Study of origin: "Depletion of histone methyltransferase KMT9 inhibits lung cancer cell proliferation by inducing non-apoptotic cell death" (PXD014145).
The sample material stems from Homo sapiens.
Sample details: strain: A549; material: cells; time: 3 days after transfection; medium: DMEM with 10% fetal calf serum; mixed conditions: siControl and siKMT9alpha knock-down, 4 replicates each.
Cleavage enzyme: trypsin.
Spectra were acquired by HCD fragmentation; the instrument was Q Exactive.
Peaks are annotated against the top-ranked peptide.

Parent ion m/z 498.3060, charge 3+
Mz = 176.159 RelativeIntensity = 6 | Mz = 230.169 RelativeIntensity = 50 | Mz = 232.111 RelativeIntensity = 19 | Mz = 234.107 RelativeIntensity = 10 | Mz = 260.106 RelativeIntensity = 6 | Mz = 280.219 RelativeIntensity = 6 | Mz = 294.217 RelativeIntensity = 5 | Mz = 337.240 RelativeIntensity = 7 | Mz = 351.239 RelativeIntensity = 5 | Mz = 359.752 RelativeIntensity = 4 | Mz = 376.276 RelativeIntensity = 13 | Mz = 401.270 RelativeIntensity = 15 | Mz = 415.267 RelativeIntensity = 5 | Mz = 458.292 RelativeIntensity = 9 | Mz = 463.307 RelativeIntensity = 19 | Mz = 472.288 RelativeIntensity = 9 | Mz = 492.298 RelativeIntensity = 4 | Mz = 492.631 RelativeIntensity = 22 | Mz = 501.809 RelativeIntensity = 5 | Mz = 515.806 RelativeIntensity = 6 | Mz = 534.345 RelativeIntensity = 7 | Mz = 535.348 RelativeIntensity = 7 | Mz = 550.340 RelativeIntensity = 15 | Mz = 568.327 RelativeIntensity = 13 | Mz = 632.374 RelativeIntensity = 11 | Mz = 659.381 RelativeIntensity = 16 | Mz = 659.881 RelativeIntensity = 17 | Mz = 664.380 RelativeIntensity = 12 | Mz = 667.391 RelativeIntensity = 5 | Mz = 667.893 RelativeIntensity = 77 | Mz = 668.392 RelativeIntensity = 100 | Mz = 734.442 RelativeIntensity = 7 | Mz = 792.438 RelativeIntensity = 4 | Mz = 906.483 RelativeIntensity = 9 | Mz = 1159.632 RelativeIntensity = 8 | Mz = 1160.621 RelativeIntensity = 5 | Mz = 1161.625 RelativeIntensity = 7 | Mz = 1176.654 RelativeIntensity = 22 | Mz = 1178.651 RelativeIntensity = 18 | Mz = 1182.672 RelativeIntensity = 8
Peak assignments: 230.17 -> cleaved tag | 492.63 -> p-NH3+++ | 463.31 -> y2 | 550.34 -> y3 | 376.28 -> y1 | 664.38 -> y4 | 906.48 -> y6 | 472.29 -> b4++ | 515.81 -> b5++ | 415.27 -> b3++ | 294.22 -> b1++ | 351.24 -> b2++ | 492.30 -> p-H2O+++ | 792.44 -> y5
Peptide candidates: {"[+229.1629]-K[+229.1629]NQNSSK[+229.1629]": 0.99}
Mods: a TMT 6/10/11-plex tag on the N-terminus, a TMT 6/10/11-plex tag on K1 and a TMT 6/10/11-plex tag on K7
Molecular formula: C55[13C]12H116N15[15N]3O19
Source protein: Protein DEK (DEK, P35659)
Residues: 292-298
Neutral mass: 1491.896 Da
Stretches of unproven order: none